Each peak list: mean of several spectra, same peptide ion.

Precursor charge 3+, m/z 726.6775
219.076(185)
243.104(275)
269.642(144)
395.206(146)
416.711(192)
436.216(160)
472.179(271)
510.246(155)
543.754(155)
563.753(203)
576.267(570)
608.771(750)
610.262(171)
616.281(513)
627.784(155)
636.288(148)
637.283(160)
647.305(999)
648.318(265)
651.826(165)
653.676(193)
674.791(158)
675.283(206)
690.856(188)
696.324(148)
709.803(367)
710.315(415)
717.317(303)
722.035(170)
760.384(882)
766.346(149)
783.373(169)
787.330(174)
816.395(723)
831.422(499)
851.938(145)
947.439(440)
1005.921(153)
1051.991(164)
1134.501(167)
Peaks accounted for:
647.305 y6
760.384 y7
608.771 b11^2
816.395 b7
576.267 y5
616.281 y12^2
831.422 y8
947.439 b8
710.315 b13^2 isotope
709.803 b13^2
717.317 b6
243.104 y2
472.179 internal-PDGMA
648.318 y6 isotope
1134.501 y11
510.246 y10^2
766.346 b14^2
Putative peptide: LM(+15.99)FHTAVMPDGMALAYAVSH - almost certain, 98%
Mods: oxidation on M2 | Formula: C97H148N24O27S3 | Matched intensity: 67% | Backbone bonds with an ion: 11 of 19 | Order not fixed by the main ion series: L1-A6, Y16-V18, S19-H20

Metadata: The sample derives from Zea mays. Tandem mass spectra were obtained by CID.